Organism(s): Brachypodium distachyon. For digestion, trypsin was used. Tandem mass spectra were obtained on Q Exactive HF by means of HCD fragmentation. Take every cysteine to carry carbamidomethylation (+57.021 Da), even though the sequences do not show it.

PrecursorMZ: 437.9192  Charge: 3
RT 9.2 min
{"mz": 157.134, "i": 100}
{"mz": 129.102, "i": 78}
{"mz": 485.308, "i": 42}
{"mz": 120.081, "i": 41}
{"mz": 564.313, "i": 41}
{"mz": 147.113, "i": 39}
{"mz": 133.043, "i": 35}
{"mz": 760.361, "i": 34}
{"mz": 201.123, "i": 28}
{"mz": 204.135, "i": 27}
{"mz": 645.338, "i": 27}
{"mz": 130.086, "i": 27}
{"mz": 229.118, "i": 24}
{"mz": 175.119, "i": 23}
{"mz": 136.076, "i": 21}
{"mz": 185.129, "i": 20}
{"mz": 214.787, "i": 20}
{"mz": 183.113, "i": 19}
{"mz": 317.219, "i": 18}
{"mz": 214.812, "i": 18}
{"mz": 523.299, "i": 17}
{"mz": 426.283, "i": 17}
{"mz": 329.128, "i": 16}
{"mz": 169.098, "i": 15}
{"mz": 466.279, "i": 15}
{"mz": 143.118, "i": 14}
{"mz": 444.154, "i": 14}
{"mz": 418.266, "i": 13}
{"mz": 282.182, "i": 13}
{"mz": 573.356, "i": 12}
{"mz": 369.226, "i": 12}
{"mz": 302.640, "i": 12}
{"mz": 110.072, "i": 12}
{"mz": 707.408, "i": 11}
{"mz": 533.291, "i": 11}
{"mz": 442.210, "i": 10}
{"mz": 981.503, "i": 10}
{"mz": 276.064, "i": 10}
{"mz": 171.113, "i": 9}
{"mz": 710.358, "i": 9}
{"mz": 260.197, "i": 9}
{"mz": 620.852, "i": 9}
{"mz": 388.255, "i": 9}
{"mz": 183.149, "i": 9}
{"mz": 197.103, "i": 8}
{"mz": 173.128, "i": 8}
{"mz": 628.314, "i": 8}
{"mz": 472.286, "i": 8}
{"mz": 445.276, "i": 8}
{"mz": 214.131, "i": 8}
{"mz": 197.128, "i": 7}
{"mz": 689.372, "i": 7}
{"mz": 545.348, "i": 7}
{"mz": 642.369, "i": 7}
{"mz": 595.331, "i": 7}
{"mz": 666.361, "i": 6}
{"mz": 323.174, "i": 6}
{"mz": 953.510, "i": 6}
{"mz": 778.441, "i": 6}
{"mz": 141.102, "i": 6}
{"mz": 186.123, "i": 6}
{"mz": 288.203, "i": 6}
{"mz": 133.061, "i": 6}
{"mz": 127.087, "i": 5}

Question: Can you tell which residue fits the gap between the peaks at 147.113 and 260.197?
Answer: The interval measures 113.084 and matches leucine or isoleucine (L/I), residue mass 113.084.

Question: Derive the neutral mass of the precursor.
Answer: 1310.736 Da, calculated as (m/z − 1.00728) × 3.

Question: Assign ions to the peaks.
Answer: y1-H2O (129.102) | y1-NH3 (130.086) | y1 (147.113) | a2 (157.134) | b2 (185.129) | y4-NH3^2+ (201.123) | y2 (260.197) | y4 (418.266) | y5 (533.291) | y11^2+ (564.313) | y12^2+ (620.852) | b7 (666.361)

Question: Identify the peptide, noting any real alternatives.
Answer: ALGRPNGIDGTLK - very high, 99%
Probable co-eluting peptide: LDCPAIGK, 2+, precursor 437.23. Ions: y2 (204.135) | b2 (229.118) | y3 (317.219) | y4 (388.255) | y5 (485.308) | y6 (645.338) | y7 (760.361)